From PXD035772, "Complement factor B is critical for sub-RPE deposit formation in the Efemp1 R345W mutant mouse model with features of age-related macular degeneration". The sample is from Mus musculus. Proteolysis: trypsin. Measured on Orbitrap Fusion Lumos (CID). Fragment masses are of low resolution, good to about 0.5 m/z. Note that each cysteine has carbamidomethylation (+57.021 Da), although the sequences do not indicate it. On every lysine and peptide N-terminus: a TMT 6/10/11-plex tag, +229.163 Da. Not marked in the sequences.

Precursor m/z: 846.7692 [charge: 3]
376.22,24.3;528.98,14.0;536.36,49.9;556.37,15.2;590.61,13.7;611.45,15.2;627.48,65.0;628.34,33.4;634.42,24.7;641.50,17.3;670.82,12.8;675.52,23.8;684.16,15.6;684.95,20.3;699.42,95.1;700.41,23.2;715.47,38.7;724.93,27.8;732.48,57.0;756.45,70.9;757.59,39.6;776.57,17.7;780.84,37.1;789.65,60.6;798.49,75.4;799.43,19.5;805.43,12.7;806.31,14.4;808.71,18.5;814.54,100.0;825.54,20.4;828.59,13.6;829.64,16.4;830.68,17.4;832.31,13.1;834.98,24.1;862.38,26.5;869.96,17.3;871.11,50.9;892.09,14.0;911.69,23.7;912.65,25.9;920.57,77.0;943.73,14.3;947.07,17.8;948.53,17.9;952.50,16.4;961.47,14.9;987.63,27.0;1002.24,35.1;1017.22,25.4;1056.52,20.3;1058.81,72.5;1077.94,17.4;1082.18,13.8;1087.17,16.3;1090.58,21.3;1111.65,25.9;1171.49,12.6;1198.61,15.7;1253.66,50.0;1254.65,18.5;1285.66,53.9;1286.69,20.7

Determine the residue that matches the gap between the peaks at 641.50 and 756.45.
The two peaks differ by 114.95; this matches aspartate (D), residue mass 115.03.

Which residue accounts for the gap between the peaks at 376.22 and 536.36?
Gap 160.14: cysteine (C) with carbamidomethylation, residue mass 160.03.

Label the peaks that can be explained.
376.22 y1; 536.36 y2; 699.42 y3; 798.49 y4; 1253.66 y8; 627.48 y8²⁺; 670.82 y9²⁺; 892.09 y13²⁺; 641.50 b5; 756.45 b6; 1111.65 b9; 556.37 b9²⁺; 1198.61 b10; 1285.66 b11; 814.54 b14²⁺; 871.11 b15²⁺; 920.57 b16²⁺; 1002.24 b17²⁺; 1082.18 b18²⁺; 634.42 b11-H2O²⁺; 805.43 b14-H2O²⁺; 825.54 a7; 911.69 y5 or b16-H2O²⁺; 700.41 y3+i; 757.59 b6+i; 799.43 y4+i; 1254.65 y8+i; 1286.69 b11+i

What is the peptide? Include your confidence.
1) AVGIADPEESSPNMIVYCK, confident

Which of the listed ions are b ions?
b5, b6, b9, b10, b11, b14, b15, b16, b17 and b18.

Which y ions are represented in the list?
y1, y2, y3, y4, y8, y9 and y13.

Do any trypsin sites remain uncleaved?
No missed sites.

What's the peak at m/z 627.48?
m/z 627.48, ion y8²⁺, the last 8 residues (PNMIVYCK), charge 2+.